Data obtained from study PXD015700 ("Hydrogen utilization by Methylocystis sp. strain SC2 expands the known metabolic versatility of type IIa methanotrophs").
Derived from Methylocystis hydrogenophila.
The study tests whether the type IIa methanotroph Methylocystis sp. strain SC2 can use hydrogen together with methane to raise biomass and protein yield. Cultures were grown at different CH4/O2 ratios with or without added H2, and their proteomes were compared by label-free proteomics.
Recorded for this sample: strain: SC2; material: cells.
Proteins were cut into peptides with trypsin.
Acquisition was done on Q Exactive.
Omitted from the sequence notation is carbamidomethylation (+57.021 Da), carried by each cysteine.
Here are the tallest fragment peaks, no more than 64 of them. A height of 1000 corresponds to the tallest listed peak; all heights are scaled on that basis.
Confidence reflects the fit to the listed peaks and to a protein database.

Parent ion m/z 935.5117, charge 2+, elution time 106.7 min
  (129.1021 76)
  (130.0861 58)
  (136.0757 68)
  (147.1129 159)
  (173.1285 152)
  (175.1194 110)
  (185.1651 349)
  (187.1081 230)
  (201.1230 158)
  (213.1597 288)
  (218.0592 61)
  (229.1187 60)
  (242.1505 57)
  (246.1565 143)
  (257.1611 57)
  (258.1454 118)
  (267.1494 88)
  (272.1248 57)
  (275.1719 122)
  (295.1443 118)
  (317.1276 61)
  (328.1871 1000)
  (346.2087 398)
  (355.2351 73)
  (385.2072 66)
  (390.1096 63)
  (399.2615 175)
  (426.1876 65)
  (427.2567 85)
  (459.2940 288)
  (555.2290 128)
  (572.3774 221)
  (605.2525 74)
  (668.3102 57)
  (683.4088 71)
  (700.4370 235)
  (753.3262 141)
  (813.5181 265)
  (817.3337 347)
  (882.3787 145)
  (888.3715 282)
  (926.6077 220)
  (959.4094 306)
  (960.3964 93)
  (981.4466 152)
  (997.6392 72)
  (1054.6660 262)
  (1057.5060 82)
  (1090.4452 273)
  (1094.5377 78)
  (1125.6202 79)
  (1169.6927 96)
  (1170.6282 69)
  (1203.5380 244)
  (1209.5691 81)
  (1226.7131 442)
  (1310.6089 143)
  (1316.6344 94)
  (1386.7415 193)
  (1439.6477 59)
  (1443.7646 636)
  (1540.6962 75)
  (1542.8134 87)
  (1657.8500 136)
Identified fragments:
147.1129,y1
275.1719,y2
346.2087,y3
459.2940,y4
572.3774,y5
700.4370,y6
813.5181,y7
926.6077,y8
997.6392,y9
1054.6660,y10
1169.6927,y11
1226.7131,y12
1386.7415,y13
1443.7646,y14
1657.8500,y16
213.1597,b2
328.1871,b3
427.2567,b4
1057.5060,b11
129.1021,y1-H2O
130.0861,y1-NH3
257.1611,y2-H2O
258.1454,y2-NH3
683.4088,y6-NH3
185.1651,a2
399.2615,a4
201.1230,internal LD-CO
218.0592,internal GC
229.1187,internal LD
242.1505,internal LQ
272.1248,internal DVG
317.1276,internal VGC
355.2351,internal LLQ
385.2072,internal LDVG
390.1096,internal GCGD
Top hit: VLDVGCGDGALLQLLAQK - 99%
Elemental formula: C81H140N22O26S | Calculated mass: 1869.0030 Da | Error: +3.1 ppm | Explained intensity: 63% | Cleavages seen: 16 of 17 | Stretches of unproven order: V1-L2